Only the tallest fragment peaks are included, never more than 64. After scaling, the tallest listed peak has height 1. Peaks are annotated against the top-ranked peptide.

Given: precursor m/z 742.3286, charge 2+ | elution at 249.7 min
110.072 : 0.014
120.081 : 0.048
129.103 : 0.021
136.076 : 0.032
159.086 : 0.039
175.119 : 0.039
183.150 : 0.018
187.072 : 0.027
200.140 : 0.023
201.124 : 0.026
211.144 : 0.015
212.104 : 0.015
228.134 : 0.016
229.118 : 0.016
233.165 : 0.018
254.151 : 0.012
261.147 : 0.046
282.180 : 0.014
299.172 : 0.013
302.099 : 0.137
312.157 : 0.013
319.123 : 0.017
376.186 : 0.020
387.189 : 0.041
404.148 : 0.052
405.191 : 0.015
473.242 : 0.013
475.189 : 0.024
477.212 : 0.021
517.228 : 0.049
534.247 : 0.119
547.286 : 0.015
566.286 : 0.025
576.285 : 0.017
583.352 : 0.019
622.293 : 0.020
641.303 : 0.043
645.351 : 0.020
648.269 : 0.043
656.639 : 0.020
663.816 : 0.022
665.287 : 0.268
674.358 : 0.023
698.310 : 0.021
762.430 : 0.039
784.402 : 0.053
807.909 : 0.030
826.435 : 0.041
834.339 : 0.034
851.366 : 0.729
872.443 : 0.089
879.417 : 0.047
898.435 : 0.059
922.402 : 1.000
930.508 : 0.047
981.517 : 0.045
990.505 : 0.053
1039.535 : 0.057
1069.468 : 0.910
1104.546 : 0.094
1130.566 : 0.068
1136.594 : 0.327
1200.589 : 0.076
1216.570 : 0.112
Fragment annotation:
mz,ion
175.119,y1
534.247,y4
665.287,y5
851.366,y6
922.402,y7
1069.468,y8
187.072,b2
302.099,b3
834.339,y6-NH3
201.124,int DL-CO
229.118,int DL
376.186,int DLF
405.191,int FAW
120.081,immonium F
Peptide candidates:
1. GEDLFAWMMNNR - 0.99
Modifications: none; Theoretical neutral mass: 1482.6384 Da; Precursor error: +2.9 ppm; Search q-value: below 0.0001; Protein's organism: Toxoplasma gondii; Observed mass: 1482.643 Da

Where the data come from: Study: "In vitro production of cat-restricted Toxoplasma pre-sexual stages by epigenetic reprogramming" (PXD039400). Species in the dataset: Homo sapiens and Toxoplasma gondii RH. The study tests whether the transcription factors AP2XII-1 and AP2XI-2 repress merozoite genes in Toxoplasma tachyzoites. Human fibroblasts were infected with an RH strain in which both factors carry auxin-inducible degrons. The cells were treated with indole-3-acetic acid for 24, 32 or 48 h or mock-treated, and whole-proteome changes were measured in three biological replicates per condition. Experimental condition: strain: RH AP2XII-1 mAID / AP2XI-2 mAID; material: infected human foreskin fibroblast cells; genotype: AP2XII-1 and AP2XI-2 conditional double knockdown (auxin-inducible degron); treatment: indole-3-acetic acid (AP2 depletion); time: 48 h; medium: DMEM with 10% fetal bovine serum. The enzyme used for digestion was trypsin. Source instrument: Q Exactive HF.